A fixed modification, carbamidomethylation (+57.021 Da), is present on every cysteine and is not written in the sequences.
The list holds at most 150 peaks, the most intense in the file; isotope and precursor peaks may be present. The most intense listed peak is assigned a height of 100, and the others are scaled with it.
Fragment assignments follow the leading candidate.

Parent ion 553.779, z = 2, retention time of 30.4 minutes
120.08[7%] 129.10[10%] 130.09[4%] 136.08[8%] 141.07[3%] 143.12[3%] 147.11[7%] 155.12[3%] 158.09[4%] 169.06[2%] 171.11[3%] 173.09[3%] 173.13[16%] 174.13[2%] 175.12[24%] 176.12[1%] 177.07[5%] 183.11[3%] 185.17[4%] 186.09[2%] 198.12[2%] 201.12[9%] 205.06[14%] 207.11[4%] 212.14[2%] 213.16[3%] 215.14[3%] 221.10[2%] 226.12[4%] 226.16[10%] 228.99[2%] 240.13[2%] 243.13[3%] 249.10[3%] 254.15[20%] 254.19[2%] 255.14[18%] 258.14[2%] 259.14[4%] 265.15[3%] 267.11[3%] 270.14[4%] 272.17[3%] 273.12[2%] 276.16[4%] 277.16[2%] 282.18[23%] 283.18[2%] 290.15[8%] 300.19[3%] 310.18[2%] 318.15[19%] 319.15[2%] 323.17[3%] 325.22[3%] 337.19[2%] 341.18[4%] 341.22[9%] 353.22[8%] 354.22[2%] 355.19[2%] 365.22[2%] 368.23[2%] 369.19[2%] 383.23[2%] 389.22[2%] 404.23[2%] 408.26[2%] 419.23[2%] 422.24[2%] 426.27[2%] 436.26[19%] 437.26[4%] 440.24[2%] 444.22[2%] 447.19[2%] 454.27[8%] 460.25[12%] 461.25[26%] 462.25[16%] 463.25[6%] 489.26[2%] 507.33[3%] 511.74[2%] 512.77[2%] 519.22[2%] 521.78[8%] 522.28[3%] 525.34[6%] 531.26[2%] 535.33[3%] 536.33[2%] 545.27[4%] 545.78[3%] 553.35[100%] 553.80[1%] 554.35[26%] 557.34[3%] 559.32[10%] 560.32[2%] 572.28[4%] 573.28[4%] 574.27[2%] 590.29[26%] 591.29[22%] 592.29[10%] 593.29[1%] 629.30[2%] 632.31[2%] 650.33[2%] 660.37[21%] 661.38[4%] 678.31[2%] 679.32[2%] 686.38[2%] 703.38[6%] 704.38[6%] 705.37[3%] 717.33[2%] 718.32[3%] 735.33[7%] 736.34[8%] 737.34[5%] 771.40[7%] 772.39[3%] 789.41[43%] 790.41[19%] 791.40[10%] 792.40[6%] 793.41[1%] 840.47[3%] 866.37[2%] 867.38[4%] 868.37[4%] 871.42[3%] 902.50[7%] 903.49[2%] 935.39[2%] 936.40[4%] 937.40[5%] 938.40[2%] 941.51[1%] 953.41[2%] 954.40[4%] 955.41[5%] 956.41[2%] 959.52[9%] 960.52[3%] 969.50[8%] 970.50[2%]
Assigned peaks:
- y1 +R, 175.12
- y4 +AVD, 460.25
- y5 +V, 559.32
- y6 +T, 660.37
- y7 +E, 789.41
- y8 +I, 902.50
- y9 +G, 959.52
- b2 +M(ox)G, 205.06
- b3 +I, 318.15
- b4 +E, 447.19
- y1-NH3, 158.09
- y2-NH3, 273.12
- y7-H2O, 771.40
- y7-NH3, 772.39
- y9-H2O, 941.51
- b2-CH4SO, 141.07
- b3-CH4SO, 254.15
- a2, 177.07
- parent-CH4SO 2+, 521.78
- parent-NH3 2+, 545.27
- y1 isotope, 176.12
- b3 isotope, 319.15
- parent-CH4SO 2+ isotope, 522.28
- y5 isotope, 560.32
- y9 isotope, 960.52
ID: M(ox)GIETVAVDR (99%)
Modifications: oxidation on M1
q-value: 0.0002
Neutral mass: 1105.543 Da
Stretches of unproven order: A7-D9
Probably co-isolated: KGEFESGMSLEGQTR, 3+, precursor 552.59. Ions: y3 404.23, y4 461.25, y5 590.29, b6 678.31, y6 703.38, b7 735.33, y7 790.41, b8 866.37, b9 953.41

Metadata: Experimental condition: organism: Metallosphaera javensis and Candidatus Micrarchaeota ARM-1; material: whole cells; treatment: co-culture with symbiont ARM-1. The sample was digested using trypsin. MS instrument: Orbitrap Exploris 480 | fragmentation: HCD.